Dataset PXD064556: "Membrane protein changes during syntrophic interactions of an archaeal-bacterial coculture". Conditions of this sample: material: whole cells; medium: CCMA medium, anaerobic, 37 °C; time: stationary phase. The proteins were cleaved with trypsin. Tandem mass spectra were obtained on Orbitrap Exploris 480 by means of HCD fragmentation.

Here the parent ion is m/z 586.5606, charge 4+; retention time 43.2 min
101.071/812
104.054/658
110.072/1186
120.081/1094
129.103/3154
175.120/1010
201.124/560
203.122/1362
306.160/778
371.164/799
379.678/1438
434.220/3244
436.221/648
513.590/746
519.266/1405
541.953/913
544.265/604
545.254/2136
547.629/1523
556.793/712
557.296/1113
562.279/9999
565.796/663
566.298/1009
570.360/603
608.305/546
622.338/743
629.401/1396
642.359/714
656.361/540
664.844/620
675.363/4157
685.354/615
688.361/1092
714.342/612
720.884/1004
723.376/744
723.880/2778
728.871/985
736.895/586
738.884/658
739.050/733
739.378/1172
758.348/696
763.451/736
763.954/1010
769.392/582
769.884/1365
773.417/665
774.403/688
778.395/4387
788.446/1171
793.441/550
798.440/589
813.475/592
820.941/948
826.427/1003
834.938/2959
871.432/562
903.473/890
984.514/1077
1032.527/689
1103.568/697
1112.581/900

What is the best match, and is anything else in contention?
KFTEHDLLQKAEDIIQQMR (very strong, 99%)

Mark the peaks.
101.071 = Imm-Q, 104.054 = Imm-M, 110.072 = Imm-H, 120.081 = Imm-F, 175.120 = y1, 306.160 = y2, 371.164 = b6-NH3 2+, 379.678 = b6 2+, 434.220 = y3, 436.221 = b7 2+, 519.266 = b13 3+, 544.265 = y4-H2O, 545.254 = y4-NH3, 556.793 = b9 2+, 562.279 = y4, 656.361 = b11 2+, 675.363 = y5, 720.884 = b12 2+, 736.895 = y12 2+, 739.050 = y18 3+, 739.378 = y18 3+ M+1, 758.348 = b6, 769.392 = b13-H2O 2+, 769.884 = b13-NH3 2+, 778.395 = b13 2+, 788.446 = y6, 793.441 = y13 2+, 826.427 = b14-NH3 2+, 834.938 = b14 2+, 871.432 = b7, 903.473 = y7, 984.514 = b8, 1032.527 = y8, 1103.568 = y9, 1112.581 = b9

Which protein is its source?
Damage-control phosphatase ARMT1-like metal-binding domain-containing protein (DVU_1887, Q72AV3, Nitratidesulfovibrio vulgaris), residues 405 to 423.

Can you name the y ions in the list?
y1, y2, y3, y4, y5, y6, y7, y8, y9, y12, y13 and y18.

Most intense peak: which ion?
It is y4 at m/z 562.279: the last 4 residues (QQMR), charge 1+.

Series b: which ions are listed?
b6, b7, b8, b9, b11, b12, b13 and b14.